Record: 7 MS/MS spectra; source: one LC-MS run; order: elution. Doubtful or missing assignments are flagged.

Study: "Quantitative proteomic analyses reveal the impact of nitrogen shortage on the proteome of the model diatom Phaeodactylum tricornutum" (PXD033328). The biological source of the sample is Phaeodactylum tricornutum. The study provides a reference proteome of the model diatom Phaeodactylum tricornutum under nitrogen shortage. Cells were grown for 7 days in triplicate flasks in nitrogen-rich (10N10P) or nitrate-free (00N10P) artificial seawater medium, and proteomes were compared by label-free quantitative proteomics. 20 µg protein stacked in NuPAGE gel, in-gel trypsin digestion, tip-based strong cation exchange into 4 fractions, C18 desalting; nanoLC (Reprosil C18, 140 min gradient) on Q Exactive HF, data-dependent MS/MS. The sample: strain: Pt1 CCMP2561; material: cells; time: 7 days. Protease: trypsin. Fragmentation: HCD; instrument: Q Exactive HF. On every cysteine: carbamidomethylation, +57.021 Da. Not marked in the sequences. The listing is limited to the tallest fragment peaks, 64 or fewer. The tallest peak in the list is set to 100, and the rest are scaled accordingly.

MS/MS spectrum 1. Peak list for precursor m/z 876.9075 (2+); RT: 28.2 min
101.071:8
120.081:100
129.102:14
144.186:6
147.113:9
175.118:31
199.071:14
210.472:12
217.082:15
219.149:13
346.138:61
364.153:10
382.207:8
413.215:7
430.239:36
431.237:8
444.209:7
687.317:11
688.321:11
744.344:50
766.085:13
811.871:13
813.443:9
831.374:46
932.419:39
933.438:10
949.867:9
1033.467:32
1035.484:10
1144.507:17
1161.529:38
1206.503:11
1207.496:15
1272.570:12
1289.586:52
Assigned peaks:
101.071  Q immonium
120.081  F immonium
175.118  y1
199.071  b2-H2O
217.082  b2
346.138  b3-H2O
364.153  b3
413.215  y4-NH3
430.239  y4
687.317  y6
688.321  y6 isotope
744.344  y7
811.871  y15++
831.374  y8
932.419  y9
1033.467  y10
1161.529  y11
1272.570  y12-NH3
1289.586  y12
Leading candidate: ESFVQQTTSGPCPSAR at M+1
Certainty: 0.99
Molecular formula: C72H114N22O27S
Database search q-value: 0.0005
Source protein: Kelch repeat protein (PTTT1_LOCUS42224, A0A8J9XAU0)
Observed mass: 1751.800 Da (M+1 peak)

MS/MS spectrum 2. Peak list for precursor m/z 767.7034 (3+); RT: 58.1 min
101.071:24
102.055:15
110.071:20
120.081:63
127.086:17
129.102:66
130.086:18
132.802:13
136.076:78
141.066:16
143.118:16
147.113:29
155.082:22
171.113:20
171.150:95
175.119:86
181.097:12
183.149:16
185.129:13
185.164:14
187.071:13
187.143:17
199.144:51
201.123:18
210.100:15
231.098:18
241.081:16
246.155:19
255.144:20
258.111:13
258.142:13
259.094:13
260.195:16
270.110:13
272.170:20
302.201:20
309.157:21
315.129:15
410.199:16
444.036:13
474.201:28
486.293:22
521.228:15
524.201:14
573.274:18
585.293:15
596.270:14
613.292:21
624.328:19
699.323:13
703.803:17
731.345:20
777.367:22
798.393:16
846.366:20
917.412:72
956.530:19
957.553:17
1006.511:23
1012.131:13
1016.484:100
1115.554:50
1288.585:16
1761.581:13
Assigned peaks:
101.071  Q immonium
102.055  E immonium
175.119  y1
187.071  b2
255.144  y2-NH3
272.170  y2
315.129  b3
474.201  PTQM(ox) internal
596.270  b6-H2O
731.345  y6
846.366  y7
917.412  y8
1016.484  y9
1115.554  y10
Leading candidate: AN(deam)QEGIPTQM(ox)VVVADDCALPR
Certainty: 0.60
Not ruled out: ANQEGIPTQM(ox)VVVADDCALPR at M+1, probability 0.30
The extra dalton could be deamidation or an isotope peak.
Source protein: 2-phosphoglycerate dehydratase (PHATRDRAFT_42962, B7FQ57)
Observed mass: 2300.088 Da

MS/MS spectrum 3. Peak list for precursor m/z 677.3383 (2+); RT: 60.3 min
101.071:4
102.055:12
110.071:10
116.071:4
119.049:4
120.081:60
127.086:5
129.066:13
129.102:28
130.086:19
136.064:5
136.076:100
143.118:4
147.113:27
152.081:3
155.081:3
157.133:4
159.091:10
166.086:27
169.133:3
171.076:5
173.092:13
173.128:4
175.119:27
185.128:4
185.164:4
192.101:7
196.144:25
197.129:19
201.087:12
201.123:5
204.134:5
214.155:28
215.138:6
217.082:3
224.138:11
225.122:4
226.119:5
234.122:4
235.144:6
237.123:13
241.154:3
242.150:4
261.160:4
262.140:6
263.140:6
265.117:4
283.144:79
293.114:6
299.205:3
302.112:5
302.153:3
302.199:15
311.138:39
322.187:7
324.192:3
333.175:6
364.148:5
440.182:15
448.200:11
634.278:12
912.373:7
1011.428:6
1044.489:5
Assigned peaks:
101.071  a1
129.102  y1-H2O
130.086  y1-NH3
136.076  Y immonium
147.113  y1
159.091  W immonium
214.155  a2
224.138  b2-H2O
225.122  b2-NH3
242.150  b2
262.140  y2
324.192  b3-NH3
333.175  y3
448.200  y4
634.278  y5
912.373  y7
1011.428  y8
Leading candidate: QIVVYDWDADK at M+2
Certainty: 0.90
Molecular formula: C62H90N14O20
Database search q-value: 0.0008
Source protein: Pre-mRNA-processing factor 19 (PTTT1_LOCUS17668, A0A8J9S4K9)
Observed mass: 1352.662 Da (M+2 peak)

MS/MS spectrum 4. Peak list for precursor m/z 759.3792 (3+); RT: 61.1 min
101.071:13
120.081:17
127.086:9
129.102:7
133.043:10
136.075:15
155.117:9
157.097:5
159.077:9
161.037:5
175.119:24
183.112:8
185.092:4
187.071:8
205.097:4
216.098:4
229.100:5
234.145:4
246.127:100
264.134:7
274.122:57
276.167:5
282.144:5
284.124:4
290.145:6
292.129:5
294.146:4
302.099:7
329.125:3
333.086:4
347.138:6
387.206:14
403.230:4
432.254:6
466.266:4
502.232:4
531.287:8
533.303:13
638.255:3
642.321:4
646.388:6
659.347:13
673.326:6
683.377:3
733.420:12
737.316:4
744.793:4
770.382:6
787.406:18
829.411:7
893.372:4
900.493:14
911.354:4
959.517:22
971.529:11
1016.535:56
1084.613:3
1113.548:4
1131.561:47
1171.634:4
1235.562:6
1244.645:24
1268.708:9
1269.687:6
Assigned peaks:
101.071  Q immonium
136.075  Y immonium
175.119  y1
264.134  SPP-H2O internal
282.144  SPP internal
290.145  y2
329.125  b3-H2O
347.138  b3
403.230  y3
466.266  PPSLA internal
531.287  y4
638.255  b5
642.321  y5-NH3
659.347  y5
683.377  y12++
770.382  y6-NH3
787.406  y6
900.493  y7
911.354  b8
971.529  y8
1084.613  y9
1171.634  y10
Leading candidate: MSQYQADSPPSLALQQQIDR
Certainty: 0.90
Molecular formula: C96H154N28O34S
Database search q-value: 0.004
Observed mass: 2275.116 Da

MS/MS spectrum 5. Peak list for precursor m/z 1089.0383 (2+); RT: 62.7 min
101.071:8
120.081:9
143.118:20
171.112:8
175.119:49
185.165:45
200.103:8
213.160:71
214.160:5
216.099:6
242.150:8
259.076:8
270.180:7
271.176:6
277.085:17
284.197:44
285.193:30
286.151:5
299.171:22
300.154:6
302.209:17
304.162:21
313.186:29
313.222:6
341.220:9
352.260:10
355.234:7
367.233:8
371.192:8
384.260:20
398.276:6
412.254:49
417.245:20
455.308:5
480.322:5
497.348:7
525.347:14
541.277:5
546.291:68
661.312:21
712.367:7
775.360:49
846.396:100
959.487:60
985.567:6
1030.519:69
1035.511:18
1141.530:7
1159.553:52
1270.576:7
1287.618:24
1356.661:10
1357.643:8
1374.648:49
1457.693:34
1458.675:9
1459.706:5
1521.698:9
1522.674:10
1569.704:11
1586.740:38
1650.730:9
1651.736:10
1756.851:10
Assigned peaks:
101.071  Q immonium
143.118  GI-CO internal
171.112  GI internal
175.119  y1
185.165  a2
200.103  AAG internal
213.160  b2
216.099  SQ internal
242.150  AGI internal
259.076  EM(ox)-H2O internal
277.085  EM(ox) internal
284.197  b3
286.151  y2-H2O
299.171  LAN internal
300.154  GIE internal
304.162  y2
313.186  LAAG internal
355.234  b4
371.192  AGIE internal
384.260  a5
412.254  b5
417.245  y3
497.348  a6
525.347  b6
546.291  y4
661.312  y5
775.360  y6
846.396  y7
959.487  y8
1030.519  y9
1159.553  y10
1270.576  y11-NH3
1287.618  y11
1357.643  y12-NH3
1374.648  y12
1457.693  y13-CH4SO
1521.698  y13
1586.740  y14-CH4SO
1650.730  y14
1651.736  y14 isotope
Leading candidate: VLAAGIEM(ox)SQEALANDEIER at M+2
Certainty: 0.99
Molecular formula: C90H151N25O35S
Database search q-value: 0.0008
Source protein: Uncharacterized protein (PHATRDRAFT_45653, B7FYE8)
Observed mass: 2176.062 Da (M+2 peak)

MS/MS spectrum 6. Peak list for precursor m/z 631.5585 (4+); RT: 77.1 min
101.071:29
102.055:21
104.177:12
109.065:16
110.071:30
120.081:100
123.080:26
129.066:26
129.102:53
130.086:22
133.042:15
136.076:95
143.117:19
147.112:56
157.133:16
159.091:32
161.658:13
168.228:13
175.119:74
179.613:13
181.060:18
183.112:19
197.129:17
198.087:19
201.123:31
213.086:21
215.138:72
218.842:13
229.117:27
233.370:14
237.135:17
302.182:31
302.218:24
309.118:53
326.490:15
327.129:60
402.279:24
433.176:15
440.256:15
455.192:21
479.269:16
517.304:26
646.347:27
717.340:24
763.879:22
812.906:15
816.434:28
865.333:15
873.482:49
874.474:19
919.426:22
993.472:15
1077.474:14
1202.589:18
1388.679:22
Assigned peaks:
101.071  Q immonium
102.055  a1
110.071  H immonium
159.091  W immonium
175.119  y1
327.129  b3-H2O
402.279  y3
517.304  y4
646.347  y5
812.906  y14++
873.482  y8
1202.589  y11
1388.679  y12
Leading candidate: ESQVEIPDVHWDDVGGLEDVKR at M+1
Certainty: 0.90
Molecular formula: C109H168N30O39
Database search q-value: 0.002
Source protein: Cell division cycle protein 48 (sCdc48, B7G1T3)
Observed mass: 2522.205 Da (M+1 peak)

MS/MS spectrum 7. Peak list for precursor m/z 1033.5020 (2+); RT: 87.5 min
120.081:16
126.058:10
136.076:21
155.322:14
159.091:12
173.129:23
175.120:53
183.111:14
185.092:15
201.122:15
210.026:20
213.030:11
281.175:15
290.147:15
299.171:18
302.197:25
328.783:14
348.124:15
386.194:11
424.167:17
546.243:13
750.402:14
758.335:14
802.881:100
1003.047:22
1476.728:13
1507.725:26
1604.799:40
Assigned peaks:
120.081  F immonium
173.129  a2
175.120  y1
183.111  b2-H2O
201.122  b2
290.147  y2
299.171  IQG internal
750.402  y6
802.881  y14++
1507.725  y13
1604.799  y14
Leading candidate: SLGTTPPCSIQGDFSILDR at M+2
Certainty: 0.75
Observed mass: 2064.989 Da (M+2 peak)